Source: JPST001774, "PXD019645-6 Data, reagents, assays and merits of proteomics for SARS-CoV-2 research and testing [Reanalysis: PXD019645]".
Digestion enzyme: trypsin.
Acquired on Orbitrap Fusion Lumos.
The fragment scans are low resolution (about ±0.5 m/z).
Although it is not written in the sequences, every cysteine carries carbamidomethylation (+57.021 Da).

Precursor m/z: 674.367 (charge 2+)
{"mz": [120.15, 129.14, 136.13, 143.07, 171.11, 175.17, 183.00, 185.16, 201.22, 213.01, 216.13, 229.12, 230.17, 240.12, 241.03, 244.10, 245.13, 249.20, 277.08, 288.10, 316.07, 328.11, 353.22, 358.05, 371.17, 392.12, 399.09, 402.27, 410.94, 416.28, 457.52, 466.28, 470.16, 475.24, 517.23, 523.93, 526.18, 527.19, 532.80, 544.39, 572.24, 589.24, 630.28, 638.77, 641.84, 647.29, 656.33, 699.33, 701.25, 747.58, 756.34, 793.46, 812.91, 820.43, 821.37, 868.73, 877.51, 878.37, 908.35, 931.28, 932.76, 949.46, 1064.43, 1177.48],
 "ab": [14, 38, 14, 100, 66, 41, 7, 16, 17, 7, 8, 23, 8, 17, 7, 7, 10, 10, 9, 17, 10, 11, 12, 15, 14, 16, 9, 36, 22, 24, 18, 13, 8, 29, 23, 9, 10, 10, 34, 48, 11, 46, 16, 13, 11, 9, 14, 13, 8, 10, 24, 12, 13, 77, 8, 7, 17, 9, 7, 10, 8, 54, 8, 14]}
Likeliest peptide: AVIDEFEQKLR
Confidence: 99%
Mods: none; Elemental formula: C60H98N16O19; Cleavages seen: 9 of 10; Stretches of unproven order: F6-E7
Annotated peaks: 120.15: imm. F, 143.07: a2, 171.11: b2, 175.17: y1, 288.10: y2, 371.17: a4, 399.09: b4, 410.94: y6++, 416.28: y3, 475.24: y7++, 532.80: y8++, 544.39: y4, 589.24: y9++, 638.77: y10++, 647.29: a6, 656.33: y5-NH3, 820.43: y6, 821.37: y6 isotope, 949.46: y7, 1064.43: y8, 1177.48: y9